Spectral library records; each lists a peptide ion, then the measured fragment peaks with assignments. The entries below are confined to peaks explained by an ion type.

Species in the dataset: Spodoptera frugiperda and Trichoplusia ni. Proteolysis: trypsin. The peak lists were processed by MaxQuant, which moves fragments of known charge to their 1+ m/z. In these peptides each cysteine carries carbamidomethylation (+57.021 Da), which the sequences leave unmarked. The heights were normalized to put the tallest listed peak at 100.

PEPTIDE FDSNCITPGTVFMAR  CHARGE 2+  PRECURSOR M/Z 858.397
120.081   28 immonium F
133.043   9 immonium C(cam)
175.119   20 y_1
202.082   6 internal-SN
215.139   6 internal-IT
235.107   9 a_2
246.127   6 internal-CI-CO
246.156   6 y_2
263.103   17 b_2
274.122   7 internal-CI
275.081   6 internal-NC
355.195   5 internal-PGTV
362.113   7 internal-SNC
377.196   5 y_3
464.177   9 b_4
524.265   8 y_4
781.399   6 y_7
861.427   6 y_8-NH3
878.455   100 y_8
979.503   57 y_9
1092.587   27 y_10
1252.619   12 y_11
Confidence: very strong, 99%

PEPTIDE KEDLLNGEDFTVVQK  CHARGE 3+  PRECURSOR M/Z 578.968
120.081   100 immonium F
129.103   54 y_1-H2O
130.087   24 y_1-NH3
147.113   40 y_1
258.145   42 b_2
275.171   25 y_2
374.240   29 y_3
473.309   18 y_4
486.258   27 b_4
574.358   27 y_5
599.342   19 b_5
836.451   20 y_7
Confidence: very strong, 99%

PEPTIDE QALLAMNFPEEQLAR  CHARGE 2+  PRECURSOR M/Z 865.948
120.081   15 immonium F
172.108   21 a_2
175.119   29 y_1
182.092   24 b_2-H2O
183.076   6 b_2-NH3
185.128   11 internal-AL
200.103   51 b_2
227.176   6 internal-LL
246.156   6 y_2
285.193   7 a_3
295.177   21 b_3-H2O
296.158   22 b_3-NH3
298.212   14 internal-ALL
313.187   88 b_3
408.260   9 b_4-H2O
409.245   27 b_4-NH3
426.271   7 b_4
479.299   7 b_5-H2O
480.283   16 b_5-NH3
484.203   8 internal-PEEQ
487.300   17 y_4
616.341   17 y_5
825.416   7 y_7-NH3
842.436   100 y_7
989.505   42 y_8
1086.525   11 y_9-NH3
1103.547   63 y_9
1234.587   73 y_10
1288.604   8 y_11-NH3
1305.625   91 y_11
1418.709   47 y_12
1531.791   17 y_13
Confidence: very strong, 99%